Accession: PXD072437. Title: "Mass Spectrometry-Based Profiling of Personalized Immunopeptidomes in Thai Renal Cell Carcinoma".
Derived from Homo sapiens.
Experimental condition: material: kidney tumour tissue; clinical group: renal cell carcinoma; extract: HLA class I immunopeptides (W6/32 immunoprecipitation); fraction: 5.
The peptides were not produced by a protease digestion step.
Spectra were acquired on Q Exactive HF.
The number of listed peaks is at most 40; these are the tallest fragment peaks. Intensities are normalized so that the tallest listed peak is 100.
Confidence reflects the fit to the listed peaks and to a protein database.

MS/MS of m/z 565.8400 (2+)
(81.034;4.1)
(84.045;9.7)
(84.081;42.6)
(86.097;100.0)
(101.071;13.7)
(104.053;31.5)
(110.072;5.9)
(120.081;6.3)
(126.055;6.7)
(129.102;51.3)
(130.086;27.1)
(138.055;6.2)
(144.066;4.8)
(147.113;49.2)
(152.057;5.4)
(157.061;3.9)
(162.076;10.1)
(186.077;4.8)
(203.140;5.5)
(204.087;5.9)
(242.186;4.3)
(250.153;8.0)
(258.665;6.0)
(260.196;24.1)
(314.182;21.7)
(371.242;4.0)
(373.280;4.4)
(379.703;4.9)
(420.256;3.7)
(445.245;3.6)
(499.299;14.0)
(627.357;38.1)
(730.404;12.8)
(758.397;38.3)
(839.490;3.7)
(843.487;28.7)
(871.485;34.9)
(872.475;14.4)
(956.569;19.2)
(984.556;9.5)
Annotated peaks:
m/z 84.045: immonium Q-17
m/z 84.081: immonium K-17
m/z 86.097: immonium L/I
m/z 101.071: immonium Q
m/z 104.053: immonium M
m/z 129.102: y1-18
m/z 130.086: y1-17
m/z 147.113: y1
m/z 242.186: y2-18
m/z 250.153: b4^2
m/z 260.196: y2
m/z 314.182: b5^2
m/z 371.242: b3
m/z 373.280: y3
m/z 379.703: b6^2
m/z 499.299: b4
m/z 627.357: b5
m/z 730.404: a6
m/z 758.397: b6
m/z 843.487: a7
m/z 871.485: b7
m/z 956.569: y8-18
m/z 984.556: b8
Top candidate: RTLQQMLLK
Estimated probability: 0.99
PTMs: none; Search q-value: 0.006; Taxon: Homo sapiens; Residues whose order the peaks leave open: R1-L3